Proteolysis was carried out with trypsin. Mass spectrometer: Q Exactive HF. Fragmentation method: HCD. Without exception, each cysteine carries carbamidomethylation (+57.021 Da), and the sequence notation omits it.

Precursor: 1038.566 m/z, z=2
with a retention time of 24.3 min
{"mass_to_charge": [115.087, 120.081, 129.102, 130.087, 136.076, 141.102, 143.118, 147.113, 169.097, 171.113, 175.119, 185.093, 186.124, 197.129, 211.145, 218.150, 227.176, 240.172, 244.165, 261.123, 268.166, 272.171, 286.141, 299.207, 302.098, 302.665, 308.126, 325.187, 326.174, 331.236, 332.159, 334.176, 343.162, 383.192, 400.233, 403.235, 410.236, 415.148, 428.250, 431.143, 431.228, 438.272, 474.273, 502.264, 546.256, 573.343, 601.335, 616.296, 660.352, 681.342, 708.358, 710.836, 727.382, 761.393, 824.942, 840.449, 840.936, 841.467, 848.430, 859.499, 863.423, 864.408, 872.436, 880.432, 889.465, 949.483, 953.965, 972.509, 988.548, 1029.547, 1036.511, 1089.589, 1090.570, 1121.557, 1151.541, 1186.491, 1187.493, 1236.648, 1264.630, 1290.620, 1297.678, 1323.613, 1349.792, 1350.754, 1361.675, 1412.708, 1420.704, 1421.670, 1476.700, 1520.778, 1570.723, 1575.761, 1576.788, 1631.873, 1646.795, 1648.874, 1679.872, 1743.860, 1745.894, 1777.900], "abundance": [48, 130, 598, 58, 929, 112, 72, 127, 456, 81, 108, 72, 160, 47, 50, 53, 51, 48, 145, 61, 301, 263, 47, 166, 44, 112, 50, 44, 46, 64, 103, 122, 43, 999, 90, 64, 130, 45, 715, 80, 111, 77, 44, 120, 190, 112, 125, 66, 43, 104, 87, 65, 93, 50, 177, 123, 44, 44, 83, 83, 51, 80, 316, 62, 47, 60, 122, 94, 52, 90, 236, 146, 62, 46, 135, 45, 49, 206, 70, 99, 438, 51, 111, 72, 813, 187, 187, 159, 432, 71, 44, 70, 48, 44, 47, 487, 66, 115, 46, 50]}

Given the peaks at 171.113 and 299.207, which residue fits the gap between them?
The residue matching the gap of 128.094 is lysine (K), residue mass 128.095.

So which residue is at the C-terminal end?
That is lysine (K).

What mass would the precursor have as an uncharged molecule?
The calculation (m/z − 1.00728) × 2 returns 2075.117 Da.

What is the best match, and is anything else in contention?
LGKEPMALFTESGIRDLAK
Match confidence: confident

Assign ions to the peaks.
* 120.08 = F immonium
* 129.10 = y(1)-H2O
* 130.09 = y(1)-NH3
* 143.12 = a(2)
* 147.11 = y(1)
* 171.11 = b(2)
* 218.15 = y(2)
* 299.21 = b(3)
* 331.24 = y(3)
* 410.24 = b(4)-H2O
* 428.25 = b(4)
* 681.34 = b(13)++
* 727.38 = b(7)
* 824.94 = y(15)++
* 859.50 = y(8)
* 889.47 = y(16)++
* 988.55 = y(9)
* 1029.55 = precursor-H2O++
* 1089.59 = y(10)
* 1236.65 = y(11)
* 1361.68 = b(13)
* 1648.87 = y(15)
* 1745.89 = b(16)
* 1777.90 = y(16)
Probably mixed in: GIYPAVDPLDSTSTM(ox)LQPR [z=2] - y(1) 175.12, y(2) 272.17, b(3) 334.18, y(3) 400.23, b(4) 431.23, b(5) 502.26, b(6) 601.34, y(5) 660.35, y(6) 761.39, y(7) 848.43, y(8) 949.48, y(9) 1036.51, y(10) 1151.54, y(13) 1476.70, y(14) 1575.76, y(15) 1646.80, y(16) 1743.86